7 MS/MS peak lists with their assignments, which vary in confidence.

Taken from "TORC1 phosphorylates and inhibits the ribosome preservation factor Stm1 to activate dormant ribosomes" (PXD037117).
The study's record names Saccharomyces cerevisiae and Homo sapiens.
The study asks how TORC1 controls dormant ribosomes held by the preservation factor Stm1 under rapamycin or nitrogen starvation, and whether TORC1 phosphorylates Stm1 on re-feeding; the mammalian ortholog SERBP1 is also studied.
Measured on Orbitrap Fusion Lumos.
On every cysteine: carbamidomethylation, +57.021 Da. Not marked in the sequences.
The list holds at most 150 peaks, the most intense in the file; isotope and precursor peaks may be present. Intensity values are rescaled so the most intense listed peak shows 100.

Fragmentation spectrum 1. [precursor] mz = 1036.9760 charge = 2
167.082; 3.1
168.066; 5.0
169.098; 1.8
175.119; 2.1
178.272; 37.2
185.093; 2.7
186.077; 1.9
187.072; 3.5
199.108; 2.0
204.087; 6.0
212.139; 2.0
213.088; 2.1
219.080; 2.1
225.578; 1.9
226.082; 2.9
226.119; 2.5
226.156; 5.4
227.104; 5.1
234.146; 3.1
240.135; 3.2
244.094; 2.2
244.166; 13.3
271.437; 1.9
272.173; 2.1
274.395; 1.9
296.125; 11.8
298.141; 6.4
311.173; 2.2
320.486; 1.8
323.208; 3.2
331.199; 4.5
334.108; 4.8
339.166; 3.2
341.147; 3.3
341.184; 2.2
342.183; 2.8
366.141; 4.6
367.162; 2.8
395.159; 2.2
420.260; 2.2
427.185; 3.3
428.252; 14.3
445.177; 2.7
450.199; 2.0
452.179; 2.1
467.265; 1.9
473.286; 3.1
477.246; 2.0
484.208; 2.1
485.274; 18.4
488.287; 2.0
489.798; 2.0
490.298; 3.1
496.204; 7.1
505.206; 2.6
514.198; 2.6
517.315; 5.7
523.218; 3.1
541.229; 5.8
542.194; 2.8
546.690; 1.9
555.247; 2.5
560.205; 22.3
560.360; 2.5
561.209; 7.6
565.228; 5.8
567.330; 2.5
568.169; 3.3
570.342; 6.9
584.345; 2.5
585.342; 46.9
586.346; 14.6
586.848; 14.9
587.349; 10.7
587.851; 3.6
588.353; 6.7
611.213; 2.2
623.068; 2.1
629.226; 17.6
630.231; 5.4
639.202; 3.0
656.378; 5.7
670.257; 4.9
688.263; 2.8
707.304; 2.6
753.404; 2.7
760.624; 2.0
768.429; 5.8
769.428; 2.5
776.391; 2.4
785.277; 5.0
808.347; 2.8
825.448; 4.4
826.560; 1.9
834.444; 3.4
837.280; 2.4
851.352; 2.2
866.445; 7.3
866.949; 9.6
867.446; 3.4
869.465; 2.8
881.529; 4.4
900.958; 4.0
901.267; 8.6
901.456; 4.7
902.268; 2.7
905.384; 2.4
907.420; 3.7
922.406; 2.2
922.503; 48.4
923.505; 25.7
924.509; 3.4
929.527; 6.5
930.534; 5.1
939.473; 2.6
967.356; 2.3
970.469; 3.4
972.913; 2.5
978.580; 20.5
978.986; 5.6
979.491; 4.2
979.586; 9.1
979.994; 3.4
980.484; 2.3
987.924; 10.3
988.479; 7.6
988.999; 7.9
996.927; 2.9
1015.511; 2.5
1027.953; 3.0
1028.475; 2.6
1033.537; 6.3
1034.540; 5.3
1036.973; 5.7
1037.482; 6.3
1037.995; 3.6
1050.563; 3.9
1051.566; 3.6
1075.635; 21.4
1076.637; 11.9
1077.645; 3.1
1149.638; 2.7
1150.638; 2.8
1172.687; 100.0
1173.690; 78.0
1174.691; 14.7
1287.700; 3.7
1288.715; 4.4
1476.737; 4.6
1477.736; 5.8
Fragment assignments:
| m/z | ion |
|---|---|
| 244.166 | y2 +PK |
| 488.287 | y4 +PF |
| 585.342 | y5 +P |
| 656.378 | y6 +A |
| 881.529 | y8 +PK |
| 978.580 | y9 +P |
| 489.798 | y9++ |
| 1075.635 | y10 +P |
| 1172.687 | y11 +P |
| 586.848 | y11++ |
| 753.404 | y14++ +AM(ox)D |
| 866.445 | y16++ +PE |
| 568.169 | b5 |
| 639.202 | b6 +A |
| 901.267 | b8 +M(ox)D |
| 226.156 | y2-H2O |
| 834.444 | y16-CH4SO++ |
| 900.958 | y17-H3PO4++ |
| 244.094 | b3-H3PO4 |
| 341.147 | b4-H3PO4 |
| 541.229 | b6-H3PO4 |
| 688.263 | b7-H3PO4 |
| 837.280 | b8-CH4SO |
| 611.213 | a6 |
| 1036.973 | prec++ |
| 298.141 | internal-PEA |
| 323.208 | internal-PPK |
| 334.108 | internal-AM(ox)D |
| 342.183 | internal-PPF |
| 420.260 | internal-PPPK |
| 445.177 | internal-PEAM(ox) |
| 517.315 | internal-PPPPK |
| 560.205 | internal-PEAM(ox)D |
| 588.353 | internal-PPPPKA |
| 561.209 | internal-PEAM(ox)D iso1 |
| 586.346 | y5 iso1 |
| 587.349 | y11++ iso1 |
| 587.851 | y11++ iso2 |
| 866.949 | y16++ iso1 |
| 867.446 | y16++ iso2 |
| 901.456 | y17-H3PO4++ iso1 |
| 902.268 | b8 iso1 |
| 979.586 | y9 iso1 |
| 1037.482 | prec++ iso1 |
| 1037.995 | prec++ iso2 |
| 1076.637 | y10 iso1 |
| 1077.645 | y10 iso2 |
| 1173.690 | y11 iso1 |
| 1174.691 | y11 iso2 |
Likeliest peptide: SSS(ph)PEAM(ox)DPPPPKAPPFPK
Confidence in the match: 0.75
Other contenders: S(ph)SSPEAM(ox)DPPPPKAPPFPK (0.20)
The peaks do not settle the modification site.

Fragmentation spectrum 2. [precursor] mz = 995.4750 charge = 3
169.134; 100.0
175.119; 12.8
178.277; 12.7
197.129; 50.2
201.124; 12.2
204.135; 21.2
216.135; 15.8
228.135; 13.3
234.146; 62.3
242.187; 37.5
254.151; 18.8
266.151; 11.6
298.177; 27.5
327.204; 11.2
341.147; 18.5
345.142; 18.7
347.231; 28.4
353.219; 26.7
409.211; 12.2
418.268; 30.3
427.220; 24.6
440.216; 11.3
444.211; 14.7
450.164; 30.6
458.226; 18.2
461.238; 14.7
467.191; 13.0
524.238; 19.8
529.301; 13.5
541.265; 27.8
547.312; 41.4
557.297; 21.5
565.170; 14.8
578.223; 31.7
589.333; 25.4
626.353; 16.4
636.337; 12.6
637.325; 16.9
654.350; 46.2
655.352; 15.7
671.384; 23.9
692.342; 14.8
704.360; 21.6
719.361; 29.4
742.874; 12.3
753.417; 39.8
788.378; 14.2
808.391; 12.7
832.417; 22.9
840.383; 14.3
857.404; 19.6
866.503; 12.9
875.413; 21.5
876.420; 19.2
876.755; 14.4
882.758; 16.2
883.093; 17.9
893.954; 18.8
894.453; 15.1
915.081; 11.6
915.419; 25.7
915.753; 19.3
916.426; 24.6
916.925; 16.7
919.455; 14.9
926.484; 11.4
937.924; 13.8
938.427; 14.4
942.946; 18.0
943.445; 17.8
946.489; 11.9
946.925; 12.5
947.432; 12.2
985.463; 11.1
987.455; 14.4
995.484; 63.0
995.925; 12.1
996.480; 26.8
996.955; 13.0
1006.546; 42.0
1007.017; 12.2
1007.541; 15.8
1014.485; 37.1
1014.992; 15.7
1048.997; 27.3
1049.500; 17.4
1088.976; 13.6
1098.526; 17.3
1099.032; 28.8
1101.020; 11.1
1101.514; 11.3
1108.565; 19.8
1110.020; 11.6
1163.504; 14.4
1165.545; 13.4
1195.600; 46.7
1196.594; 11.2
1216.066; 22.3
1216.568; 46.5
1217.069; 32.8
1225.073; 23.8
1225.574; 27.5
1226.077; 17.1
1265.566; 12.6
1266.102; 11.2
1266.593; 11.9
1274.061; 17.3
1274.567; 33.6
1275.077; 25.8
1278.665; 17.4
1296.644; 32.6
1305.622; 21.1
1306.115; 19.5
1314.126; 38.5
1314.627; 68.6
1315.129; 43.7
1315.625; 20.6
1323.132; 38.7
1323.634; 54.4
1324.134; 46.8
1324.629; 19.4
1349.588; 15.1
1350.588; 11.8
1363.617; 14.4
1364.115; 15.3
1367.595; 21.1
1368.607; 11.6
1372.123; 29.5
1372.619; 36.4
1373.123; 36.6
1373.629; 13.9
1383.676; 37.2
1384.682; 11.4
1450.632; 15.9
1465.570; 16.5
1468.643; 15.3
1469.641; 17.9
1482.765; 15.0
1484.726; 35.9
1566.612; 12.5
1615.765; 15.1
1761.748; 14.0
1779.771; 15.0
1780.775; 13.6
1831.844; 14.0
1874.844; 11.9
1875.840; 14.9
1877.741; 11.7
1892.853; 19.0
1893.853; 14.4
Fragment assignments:
| m/z | ion |
|---|---|
| 234.146 | y2 +SK |
| 347.231 | y3 +L |
| 418.268 | y4 +A |
| 547.312 | y5 +E |
| 719.361 | y7 +GD |
| 1465.570 | y13 |
| 1566.612 | y14 +T |
| 1877.741 | y17 +SSH |
| 1274.061 | y23++ |
| 1372.123 | y25++ +PV |
| 915.081 | y25+++ |
| 242.187 | b2 +IK |
| 216.135 | y2-H2O |
| 201.124 | y4-NH3++ |
| 529.301 | y5-H2O |
| 788.378 | y8-H3PO4 |
| 875.413 | y9-H3PO4 |
| 1163.504 | y11-H3PO4 |
| 1367.595 | y13-H3PO4 |
| 1468.643 | y14-H3PO4 |
| 1779.771 | y17-H3PO4 |
| 1892.853 | y18-H3PO4 |
| 946.925 | y18-H3PO4++ |
| 1110.020 | y21-H3PO4++ |
| 1225.073 | y23-H3PO4++ |
| 1323.132 | y25-H3PO4++ |
| 1363.617 | y25-NH3++ |
| 995.484 | prec+++ |
| 298.177 | internal-PVT |
| 327.204 | internal-NLV |
| 345.142 | internal-TEN |
| 427.220 | internal-PVTE |
| 444.211 | internal-VTEN |
| 458.226 | internal-TENL |
| 541.265 | internal-PVTEN |
| 654.350 | internal-PVTENL |
| 655.352 | internal-PVTENL iso1 |
| 876.420 | y9-H3PO4 iso1 |
| 915.419 | y25+++ iso1 |
| 915.753 | y25+++ iso2 |
| 947.432 | y18-H3PO4++ iso1 |
| 1225.574 | y23-H3PO4++ iso1 |
| 1226.077 | y23-H3PO4++ iso2 |
| 1274.567 | y23++ iso1 |
| 1275.077 | y23++ iso2 |
| 1323.634 | y25-H3PO4++ iso1 |
| 1324.134 | y25-H3PO4++ iso2 |
| 1324.629 | y25-H3PO4++ iso3 |
| 1364.115 | y25-NH3++ iso1 |
| 1368.607 | y13-H3PO4 iso1 |
| 1372.619 | y25++ iso1 |
| 1373.123 | y25++ iso2 |
| 1373.629 | y25++ iso3 |
| 1469.641 | y14-H3PO4 iso1 |
| 1780.775 | y17-H3PO4 iso1 |
| 1893.853 | y18-H3PO4 iso1 |
Likeliest peptide: IKPVTENLVLSSHTGFCQSS(ph)GDEALSK
Confidence in the match: 0.75
Other contenders: IKPVTENLVLSSHTGFCQS(ph)SGDEALSK (0.20)
The peaks do not settle the modification site.

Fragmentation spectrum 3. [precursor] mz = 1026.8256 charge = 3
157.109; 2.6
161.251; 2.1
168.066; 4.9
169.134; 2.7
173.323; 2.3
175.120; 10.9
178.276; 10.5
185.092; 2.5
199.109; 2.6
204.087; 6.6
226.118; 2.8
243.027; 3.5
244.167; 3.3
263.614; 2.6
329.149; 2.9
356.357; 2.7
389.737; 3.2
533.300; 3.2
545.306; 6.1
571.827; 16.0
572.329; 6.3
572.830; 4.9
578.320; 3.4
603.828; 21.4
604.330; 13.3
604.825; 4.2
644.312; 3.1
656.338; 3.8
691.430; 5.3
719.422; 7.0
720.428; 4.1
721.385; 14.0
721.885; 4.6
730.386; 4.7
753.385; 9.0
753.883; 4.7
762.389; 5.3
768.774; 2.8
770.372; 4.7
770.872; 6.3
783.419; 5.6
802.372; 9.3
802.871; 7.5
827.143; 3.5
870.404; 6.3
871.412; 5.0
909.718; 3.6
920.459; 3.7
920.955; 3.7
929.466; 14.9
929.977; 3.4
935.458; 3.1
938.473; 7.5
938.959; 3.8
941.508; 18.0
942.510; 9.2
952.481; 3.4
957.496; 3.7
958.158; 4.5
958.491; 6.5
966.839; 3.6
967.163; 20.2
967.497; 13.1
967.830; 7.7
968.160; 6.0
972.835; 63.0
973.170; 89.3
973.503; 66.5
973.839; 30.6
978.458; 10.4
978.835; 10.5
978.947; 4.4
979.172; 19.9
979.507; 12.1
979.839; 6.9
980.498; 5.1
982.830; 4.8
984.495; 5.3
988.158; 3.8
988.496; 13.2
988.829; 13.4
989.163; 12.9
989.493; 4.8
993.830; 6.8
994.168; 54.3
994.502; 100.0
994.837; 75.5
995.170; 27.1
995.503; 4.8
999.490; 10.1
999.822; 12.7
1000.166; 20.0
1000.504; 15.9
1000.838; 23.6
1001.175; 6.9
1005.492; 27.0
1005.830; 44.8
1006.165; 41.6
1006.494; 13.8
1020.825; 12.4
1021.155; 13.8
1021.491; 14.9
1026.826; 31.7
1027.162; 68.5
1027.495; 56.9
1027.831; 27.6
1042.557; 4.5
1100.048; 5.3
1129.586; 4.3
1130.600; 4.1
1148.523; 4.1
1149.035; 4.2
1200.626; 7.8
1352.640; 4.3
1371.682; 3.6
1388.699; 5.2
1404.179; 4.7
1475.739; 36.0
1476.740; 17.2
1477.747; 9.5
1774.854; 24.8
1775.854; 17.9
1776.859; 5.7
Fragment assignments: none
Likeliest peptide: no reliable match

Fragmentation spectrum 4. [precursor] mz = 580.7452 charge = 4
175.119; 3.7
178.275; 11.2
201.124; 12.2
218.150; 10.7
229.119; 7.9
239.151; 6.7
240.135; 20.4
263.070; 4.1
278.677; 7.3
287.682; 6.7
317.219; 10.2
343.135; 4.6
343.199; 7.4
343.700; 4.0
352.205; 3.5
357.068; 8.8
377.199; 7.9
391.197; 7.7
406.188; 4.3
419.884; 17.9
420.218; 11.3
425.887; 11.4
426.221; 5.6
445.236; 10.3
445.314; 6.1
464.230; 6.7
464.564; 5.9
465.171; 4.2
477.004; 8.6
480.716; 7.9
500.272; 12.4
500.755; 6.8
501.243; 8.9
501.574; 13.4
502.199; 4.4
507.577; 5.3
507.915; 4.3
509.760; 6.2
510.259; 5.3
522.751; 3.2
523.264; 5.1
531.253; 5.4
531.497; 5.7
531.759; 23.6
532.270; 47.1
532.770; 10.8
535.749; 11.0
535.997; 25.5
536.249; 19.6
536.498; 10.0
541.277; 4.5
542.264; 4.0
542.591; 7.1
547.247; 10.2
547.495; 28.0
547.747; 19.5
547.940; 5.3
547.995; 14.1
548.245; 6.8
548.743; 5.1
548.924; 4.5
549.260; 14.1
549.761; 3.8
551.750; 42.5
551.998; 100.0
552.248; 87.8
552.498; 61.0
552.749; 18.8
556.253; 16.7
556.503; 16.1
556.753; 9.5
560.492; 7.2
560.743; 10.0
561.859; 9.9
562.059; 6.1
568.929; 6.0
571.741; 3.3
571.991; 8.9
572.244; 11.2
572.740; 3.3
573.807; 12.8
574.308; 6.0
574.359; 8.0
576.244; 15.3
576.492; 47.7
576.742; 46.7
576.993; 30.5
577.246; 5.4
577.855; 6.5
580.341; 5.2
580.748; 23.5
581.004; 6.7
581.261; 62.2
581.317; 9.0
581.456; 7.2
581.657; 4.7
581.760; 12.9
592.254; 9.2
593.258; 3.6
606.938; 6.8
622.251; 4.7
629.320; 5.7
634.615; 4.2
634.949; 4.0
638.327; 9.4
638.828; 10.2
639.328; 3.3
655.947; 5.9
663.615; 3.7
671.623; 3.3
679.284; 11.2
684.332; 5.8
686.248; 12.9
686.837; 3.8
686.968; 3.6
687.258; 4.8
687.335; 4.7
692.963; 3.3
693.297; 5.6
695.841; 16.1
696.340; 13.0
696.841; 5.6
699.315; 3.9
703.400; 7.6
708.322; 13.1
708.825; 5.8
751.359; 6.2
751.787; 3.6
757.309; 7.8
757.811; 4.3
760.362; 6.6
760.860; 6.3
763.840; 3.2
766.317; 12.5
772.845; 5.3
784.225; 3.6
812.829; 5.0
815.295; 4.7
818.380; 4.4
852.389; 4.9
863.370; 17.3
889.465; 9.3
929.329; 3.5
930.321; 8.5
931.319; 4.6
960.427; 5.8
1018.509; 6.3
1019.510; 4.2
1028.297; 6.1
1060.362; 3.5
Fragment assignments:
| m/z | ion |
|---|---|
| 218.150 | y2 +AK |
| 317.219 | y3 +V |
| 445.314 | y4 +K |
| 574.359 | y5 +E |
| 287.682 | y5++ |
| 703.400 | y6 +E |
| 352.205 | y6++ |
| 889.465 | y8 +GE |
| 445.236 | y8++ |
| 1018.509 | y9 +E |
| 509.760 | y9++ |
| 573.807 | y10++ +K |
| 638.327 | y11++ +E |
| 425.887 | y11+++ |
| 695.841 | y12++ +D |
| 464.230 | y12+++ |
| 760.362 | y13++ +E |
| 201.124 | y2-NH3 |
| 278.677 | y5-H2O++ |
| 343.199 | y6-H2O++ |
| 500.755 | y9-H2O++ |
| 501.243 | y9-NH3++ |
| 629.320 | y11-H2O++ |
| 686.837 | y12-H2O++ |
| 751.359 | y13-H2O++ |
| 852.389 | y15-H3PO4++ |
| 239.151 | b2-H2O |
| 240.135 | b2-NH3 |
| 502.199 | b4-NH3 |
| 784.225 | b6-NH3 |
| 1028.297 | b8-NH3 |
| 929.329 | b15-H2O++ |
| 556.253 | prec-H3PO4++++ |
| 576.244 | prec-H2O++++ |
| 576.492 | prec-NH3++++ |
| 580.748 | prec++++ |
| 343.700 | y6-H2O++ iso1 |
| 426.221 | y11+++ iso1 |
| 464.564 | y12+++ iso1 |
| 510.259 | y9++ iso1 |
| 556.503 | prec-H3PO4++++ iso1 |
| 556.753 | prec-H3PO4++++ iso2 |
| 574.308 | y10++ iso1 |
| 576.742 | prec-NH3++++ iso1 |
| 576.993 | prec-NH3++++ iso2 |
| 577.246 | prec-NH3++++ iso3 |
| 581.004 | prec++++ iso1 |
| 638.828 | y11++ iso1 |
| 639.328 | y11++ iso2 |
| 687.335 | y12-H2O++ iso1 |
| 696.340 | y12++ iso1 |
| 696.841 | y12++ iso2 |
| 760.860 | y13++ iso1 |
| 1019.510 | y9 iso1 |
Likeliest peptide: QKM(ox)DS(ph)DEDEKEGEEEKVAK
Confidence in the match: 0.99
Other contenders: none close
Elemental formula: C89H147N24O44PS
Explained intensity: 33%

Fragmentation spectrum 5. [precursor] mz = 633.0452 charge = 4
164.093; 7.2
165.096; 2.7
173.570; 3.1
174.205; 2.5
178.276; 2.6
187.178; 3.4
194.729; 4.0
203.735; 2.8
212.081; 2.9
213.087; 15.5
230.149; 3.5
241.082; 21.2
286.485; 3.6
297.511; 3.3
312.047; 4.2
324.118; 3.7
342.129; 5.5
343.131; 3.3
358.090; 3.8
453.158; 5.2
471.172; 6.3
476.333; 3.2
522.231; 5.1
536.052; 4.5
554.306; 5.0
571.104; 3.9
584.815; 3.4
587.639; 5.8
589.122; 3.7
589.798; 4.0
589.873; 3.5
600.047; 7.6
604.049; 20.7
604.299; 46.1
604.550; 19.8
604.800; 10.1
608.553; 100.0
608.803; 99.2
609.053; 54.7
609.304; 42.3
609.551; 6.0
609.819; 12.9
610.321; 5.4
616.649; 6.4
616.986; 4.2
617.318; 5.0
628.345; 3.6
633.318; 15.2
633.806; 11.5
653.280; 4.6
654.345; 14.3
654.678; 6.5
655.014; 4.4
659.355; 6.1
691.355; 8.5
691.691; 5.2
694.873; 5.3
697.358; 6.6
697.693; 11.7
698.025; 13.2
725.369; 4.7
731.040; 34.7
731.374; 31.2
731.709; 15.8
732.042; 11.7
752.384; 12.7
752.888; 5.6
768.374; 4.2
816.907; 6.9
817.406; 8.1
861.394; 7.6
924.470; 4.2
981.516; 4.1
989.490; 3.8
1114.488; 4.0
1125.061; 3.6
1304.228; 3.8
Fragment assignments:
| m/z | ion |
|---|---|
| 861.394 | y7 |
| 989.490 | y8 +K |
| 609.819 | y10++ +TK |
| 659.355 | y11++ +V |
| 694.873 | y12++ +A |
| 752.384 | y13++ +D |
| 816.907 | y14++ +E |
| 587.639 | y15+++ +K |
| 924.470 | y16++ +S |
| 616.649 | y16+++ |
| 654.345 | y17+++ +L |
| 697.358 | y18+++ +E |
| 731.040 | y19+++ +T |
| 241.082 | b2-H3PO4 |
| 342.129 | b3-H3PO4 |
| 471.172 | b4-H3PO4 |
| 522.231 | b9-H3PO4++ |
| 1114.488 | b10-H3PO4 |
| 608.553 | prec-H3PO4++++ |
| 230.149 | internal-TK |
| 608.803 | prec-H3PO4++++ iso1 |
| 609.053 | prec-H3PO4++++ iso2 |
| 609.304 | prec-H3PO4++++ iso3 |
| 610.321 | y10++ iso1 |
| 616.986 | y16+++ iso1 |
| 617.318 | y16+++ iso2 |
| 654.678 | y17+++ iso1 |
| 655.014 | y17+++ iso2 |
| 697.693 | y18+++ iso1 |
| 698.025 | y18+++ iso2 |
| 731.374 | y19+++ iso1 |
| 731.709 | y19+++ iso2 |
| 732.042 | y19+++ iso3 |
| 752.888 | y13++ iso1 |
| 817.406 | y14++ iso1 |
Likeliest peptide: (ac)-S(ph)ETELSKEDAVTKKDNEEQVK
Confidence in the match: 0.80
Other contenders: (ac)-SET(ph)ELSKEDAVTKKDNEEQVK (0.10)
The peaks do not settle the modification site.

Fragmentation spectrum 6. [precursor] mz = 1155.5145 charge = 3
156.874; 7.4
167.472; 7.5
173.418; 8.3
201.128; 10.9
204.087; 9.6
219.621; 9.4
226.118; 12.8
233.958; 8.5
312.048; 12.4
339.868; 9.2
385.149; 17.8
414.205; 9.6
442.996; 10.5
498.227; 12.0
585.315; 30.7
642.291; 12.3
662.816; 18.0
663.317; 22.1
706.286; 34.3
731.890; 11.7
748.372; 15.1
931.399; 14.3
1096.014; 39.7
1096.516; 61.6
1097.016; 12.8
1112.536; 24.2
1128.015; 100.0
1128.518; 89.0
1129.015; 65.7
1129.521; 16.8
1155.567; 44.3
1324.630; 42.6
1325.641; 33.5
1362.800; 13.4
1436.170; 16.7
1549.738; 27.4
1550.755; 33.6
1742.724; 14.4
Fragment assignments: none
Likeliest peptide: none found

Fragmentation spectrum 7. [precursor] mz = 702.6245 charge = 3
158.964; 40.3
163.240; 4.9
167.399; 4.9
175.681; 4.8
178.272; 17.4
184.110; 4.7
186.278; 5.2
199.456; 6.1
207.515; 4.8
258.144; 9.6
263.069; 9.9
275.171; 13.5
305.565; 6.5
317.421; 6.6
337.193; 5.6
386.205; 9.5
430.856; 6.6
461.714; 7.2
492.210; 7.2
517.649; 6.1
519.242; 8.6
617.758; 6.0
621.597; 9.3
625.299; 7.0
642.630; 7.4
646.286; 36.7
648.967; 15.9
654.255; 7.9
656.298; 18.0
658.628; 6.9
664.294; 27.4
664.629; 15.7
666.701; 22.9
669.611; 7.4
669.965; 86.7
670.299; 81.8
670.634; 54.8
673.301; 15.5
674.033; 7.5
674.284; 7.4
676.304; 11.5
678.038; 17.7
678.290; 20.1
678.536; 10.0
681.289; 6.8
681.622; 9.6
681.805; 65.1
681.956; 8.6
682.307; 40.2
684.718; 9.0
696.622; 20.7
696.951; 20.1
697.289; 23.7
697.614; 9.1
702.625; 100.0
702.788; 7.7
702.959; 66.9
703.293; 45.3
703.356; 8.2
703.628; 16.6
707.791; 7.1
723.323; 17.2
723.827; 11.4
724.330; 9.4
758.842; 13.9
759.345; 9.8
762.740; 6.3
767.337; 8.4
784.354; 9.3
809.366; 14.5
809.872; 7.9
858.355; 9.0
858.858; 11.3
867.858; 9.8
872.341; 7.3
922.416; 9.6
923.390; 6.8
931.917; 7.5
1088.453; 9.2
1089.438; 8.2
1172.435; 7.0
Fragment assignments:
| m/z | ion |
|---|---|
| 275.171 | y2 +QK |
| 519.242 | y4 +DE |
| 656.298 | y5 +H |
| 784.354 | y6 +Q |
| 681.805 | y11++ |
| 858.355 | y14++ +TAT(ph) |
| 263.069 | b2 +M(ox)D |
| 492.210 | b4 +KT |
| 258.144 | y2-NH3 |
| 386.205 | y3-H2O |
| 767.337 | y6-NH3 |
| 673.301 | y11-NH3++ |
| 723.323 | y12-H3PO4++ |
| 758.842 | y13-H3PO4++ |
| 809.366 | y14-H3PO4++ |
| 646.286 | b6-H3PO4 |
| 669.965 | prec-H3PO4+++ |
| 681.289 | prec-CH4SO+++ |
| 696.622 | prec-H2O+++ |
| 702.625 | prec+++ |
| 670.299 | prec-H3PO4+++ iso1 |
| 670.634 | prec-H3PO4+++ iso2 |
| 681.622 | prec-CH4SO+++ iso1 |
| 681.956 | prec-CH4SO+++ iso2 |
| 682.307 | y11++ iso1 |
| 696.951 | prec-H2O+++ iso1 |
| 697.289 | prec-H2O+++ iso2 |
| 697.614 | prec-H2O+++ iso3 |
| 702.959 | prec+++ iso1 |
| 703.293 | prec+++ iso2 |
| 703.628 | prec+++ iso3 |
| 723.827 | y12-H3PO4++ iso1 |
| 724.330 | y12-H3PO4++ iso2 |
| 759.345 | y13-H3PO4++ iso1 |
| 809.872 | y14-H3PO4++ iso1 |
| 858.858 | y14++ iso1 |
Likeliest peptide: M(ox)DKTAT(ph)PTNEHQHDEQK
Confidence in the match: 0.95
Other contenders: none close
Elemental formula: C81H129N26O36PS
Explained intensity: 67%